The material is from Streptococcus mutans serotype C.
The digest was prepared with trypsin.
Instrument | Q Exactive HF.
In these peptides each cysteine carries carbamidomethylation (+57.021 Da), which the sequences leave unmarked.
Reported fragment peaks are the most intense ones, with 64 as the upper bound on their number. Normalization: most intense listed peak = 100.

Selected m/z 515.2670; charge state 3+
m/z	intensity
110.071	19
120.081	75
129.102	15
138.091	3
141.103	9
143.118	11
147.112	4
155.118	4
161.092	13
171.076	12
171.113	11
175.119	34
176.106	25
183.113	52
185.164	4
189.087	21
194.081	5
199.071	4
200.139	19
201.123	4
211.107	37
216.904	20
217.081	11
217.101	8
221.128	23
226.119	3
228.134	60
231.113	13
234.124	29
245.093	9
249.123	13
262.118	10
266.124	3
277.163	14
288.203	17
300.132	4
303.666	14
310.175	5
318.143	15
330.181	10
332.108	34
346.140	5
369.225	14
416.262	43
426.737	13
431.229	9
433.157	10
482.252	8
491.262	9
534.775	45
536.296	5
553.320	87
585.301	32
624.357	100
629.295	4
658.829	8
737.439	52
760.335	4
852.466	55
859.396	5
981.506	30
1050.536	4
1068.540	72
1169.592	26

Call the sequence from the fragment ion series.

The precursor has m/z 515.2670 and charge 3+, which gives a neutral mass of 1542.779 Da.

Reading from the C-terminal end, the y series starts at water plus a proton (19.018):
y1 175.119: +156.101 = R
y2 288.203: +113.084 = L/I
y3 416.262: +128.059 = Q
y4 553.320: +137.058 = H
y5 624.357: +71.037 = A
y6 737.439: +113.082 = L/I
y7 852.466: +115.027 = D
y8 981.506: +129.040 = E
y9 1068.540: +87.034 = S
y10 1169.592: +101.052 = T
Delta (MH+ - last y): 374.19 = residues left unassigned

From these steps alone: [374.19]TSEDLAHQLR. Each L may be isoleucine.

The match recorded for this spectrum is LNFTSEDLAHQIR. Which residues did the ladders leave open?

374.19 = LNF (calculated 374.195)
The peptide's calculated mass is 1542.779 Da.

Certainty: 99%
Annotated peaks: 110.071 (imm. H) | 120.081 (imm. F) | 161.092 (internal TS-CO) | 171.076 (internal TS-H2O) | 175.119 (y1) | 189.087 (internal TS) | 199.071 (internal SE-H2O) | 200.139 (a2) | 211.107 (b2-NH3) | 217.081 (internal SE) | 221.128 (internal FT-CO) | 228.134 (b2) | 231.113 (internal FT-H2O) | 234.124 (internal NF-CO) | 249.123 (internal FT) | 262.118 (internal NF) | 266.124 (internal HQ) | 277.163 (y4 2+) | 288.203 (y2) | 332.108 (internal SED) | 369.225 (y6 2+) | 416.262 (y3) | 426.737 (y7 2+) | 433.157 (internal TSED) | 482.252 (y8-H2O 2+) | 491.262 (y8 2+) | 534.775 (y9 2+) | 536.296 (y4-NH3) | 553.320 (y4) | 585.301 (y10 2+) | 624.357 (y5) | 658.829 (y11 2+) | 737.439 (y6) | 852.466 (y7) | 981.506 (y8) | 1050.536 (y9-H2O) | 1068.540 (y9) | 1169.592 (y10)